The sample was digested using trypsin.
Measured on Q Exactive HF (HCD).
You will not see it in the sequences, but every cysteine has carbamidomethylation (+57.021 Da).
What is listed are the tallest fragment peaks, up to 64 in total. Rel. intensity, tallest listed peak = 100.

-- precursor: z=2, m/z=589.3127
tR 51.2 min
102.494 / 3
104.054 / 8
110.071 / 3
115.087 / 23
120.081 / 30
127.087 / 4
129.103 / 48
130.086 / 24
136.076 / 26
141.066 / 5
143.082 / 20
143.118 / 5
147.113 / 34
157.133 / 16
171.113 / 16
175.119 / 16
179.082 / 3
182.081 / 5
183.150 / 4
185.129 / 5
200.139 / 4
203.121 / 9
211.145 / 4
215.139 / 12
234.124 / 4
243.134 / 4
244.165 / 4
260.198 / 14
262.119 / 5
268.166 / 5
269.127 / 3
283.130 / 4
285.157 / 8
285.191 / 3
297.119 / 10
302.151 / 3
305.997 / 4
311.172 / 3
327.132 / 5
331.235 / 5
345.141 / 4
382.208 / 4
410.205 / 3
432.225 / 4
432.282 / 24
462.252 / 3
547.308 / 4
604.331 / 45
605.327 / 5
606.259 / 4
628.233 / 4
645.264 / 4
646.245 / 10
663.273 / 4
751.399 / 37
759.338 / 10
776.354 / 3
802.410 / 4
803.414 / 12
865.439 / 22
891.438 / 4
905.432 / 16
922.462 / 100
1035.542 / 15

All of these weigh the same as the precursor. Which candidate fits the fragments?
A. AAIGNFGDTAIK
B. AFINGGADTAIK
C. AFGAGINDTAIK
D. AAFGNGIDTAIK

Candidate A.

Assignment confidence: 0.99
Assigned peaks: 147.113 = y1; 260.198 = y2; 331.235 = y3; 432.282 = y4; 547.308 = y5; 604.331 = y6; 751.399 = y7; 865.439 = y8; 922.462 = y9; 1035.542 = y10; 143.082 = b2; 129.103 = y1-H2O; 130.086 = y1-NH3; 905.432 = y9-NH3; 410.205 = b5-NH3; 115.087 = a2; 143.118 = internal-IG-CO; 157.133 = internal-AI-CO; 171.113 = internal-IG; 185.129 = internal-AI; 234.124 = internal-NF-CO; 262.119 = internal-NF; 285.157 = internal-IGN; 345.141 = internal-GDTA; 432.225 = internal-IGNF; 120.081 = imm(F)